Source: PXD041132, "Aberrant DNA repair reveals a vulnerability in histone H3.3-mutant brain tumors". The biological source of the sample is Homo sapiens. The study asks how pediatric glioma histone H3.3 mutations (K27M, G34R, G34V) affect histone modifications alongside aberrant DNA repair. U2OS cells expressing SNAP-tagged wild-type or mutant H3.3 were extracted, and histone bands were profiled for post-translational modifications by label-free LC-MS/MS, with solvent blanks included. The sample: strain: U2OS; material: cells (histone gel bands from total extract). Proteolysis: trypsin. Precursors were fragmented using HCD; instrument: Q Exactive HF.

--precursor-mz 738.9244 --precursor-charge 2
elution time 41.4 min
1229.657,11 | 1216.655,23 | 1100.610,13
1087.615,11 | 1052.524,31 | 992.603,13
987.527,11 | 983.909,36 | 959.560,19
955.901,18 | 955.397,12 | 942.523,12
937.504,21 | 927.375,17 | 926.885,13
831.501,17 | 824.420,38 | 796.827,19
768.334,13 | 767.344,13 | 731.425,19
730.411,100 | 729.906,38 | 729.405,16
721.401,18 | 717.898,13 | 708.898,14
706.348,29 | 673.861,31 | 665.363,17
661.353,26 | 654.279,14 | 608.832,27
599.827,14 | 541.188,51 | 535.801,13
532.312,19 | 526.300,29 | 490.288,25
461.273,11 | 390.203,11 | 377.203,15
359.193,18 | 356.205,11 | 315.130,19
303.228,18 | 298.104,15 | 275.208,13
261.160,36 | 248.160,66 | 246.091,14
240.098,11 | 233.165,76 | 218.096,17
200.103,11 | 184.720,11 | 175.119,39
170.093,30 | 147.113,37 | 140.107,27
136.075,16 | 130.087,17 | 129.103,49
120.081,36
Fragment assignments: [(175.119, "y(1) +R"), (992.603, "y(9)"), (200.103, "b(2) +AQ"), (356.205, "b(3) +R"), (987.527, "b(10)-H2O"), (729.906, "precursor-H2O^2"), (730.411, "precursor-NH3^2")]
First choice: AQREHGVLGGK[Propionyl]LR 30%